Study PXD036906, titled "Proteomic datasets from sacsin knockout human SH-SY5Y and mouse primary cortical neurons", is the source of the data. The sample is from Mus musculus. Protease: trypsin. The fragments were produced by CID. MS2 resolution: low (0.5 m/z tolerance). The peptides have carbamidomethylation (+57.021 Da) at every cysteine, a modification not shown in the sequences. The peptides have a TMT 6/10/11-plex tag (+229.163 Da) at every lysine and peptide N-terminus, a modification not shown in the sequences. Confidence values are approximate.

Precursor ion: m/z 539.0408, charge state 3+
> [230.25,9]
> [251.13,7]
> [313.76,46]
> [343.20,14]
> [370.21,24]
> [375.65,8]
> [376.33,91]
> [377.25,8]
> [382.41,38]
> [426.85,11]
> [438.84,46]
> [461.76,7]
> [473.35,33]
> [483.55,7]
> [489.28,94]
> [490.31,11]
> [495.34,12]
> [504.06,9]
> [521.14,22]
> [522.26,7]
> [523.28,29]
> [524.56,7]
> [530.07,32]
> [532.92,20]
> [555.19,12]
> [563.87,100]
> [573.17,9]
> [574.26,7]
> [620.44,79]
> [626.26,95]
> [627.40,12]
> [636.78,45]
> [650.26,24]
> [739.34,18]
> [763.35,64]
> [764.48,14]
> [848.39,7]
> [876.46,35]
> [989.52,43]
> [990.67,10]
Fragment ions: y3(2+) (313.76), b1 (343.20), y4(2+) (370.21), y1 (376.33), y1 iso1 (377.25), b5(2+) (382.41), y5(2+) (426.85), b6(2+) (438.84), y6(2+) (483.55), y2 (489.28), y2 iso1 (490.31), b7(2+) (495.34), prec-H2O(3+) (532.92), b8-H2O(2+) or b8-NH3(2+) (555.19), b8(2+) (563.87), b9(2+) (620.44), y3 (626.26), y3 iso1 (627.40), y9(2+) (636.78), b4 (650.26), y4 (739.34), b5 (763.35), b5 iso1 (764.48), b6 (876.46), b7 (989.52), b7 iso1 (990.67)
Sequences that fit:
- LPPILIIHLK - firm, 99%
Matched intensity: 83%
Backbone bonds with an ion: 7 of 9
From protein: Ubiquitin carboxyl-terminal hydrolase 32 (Usp32, F8VPZ3)
Species: Mus musculus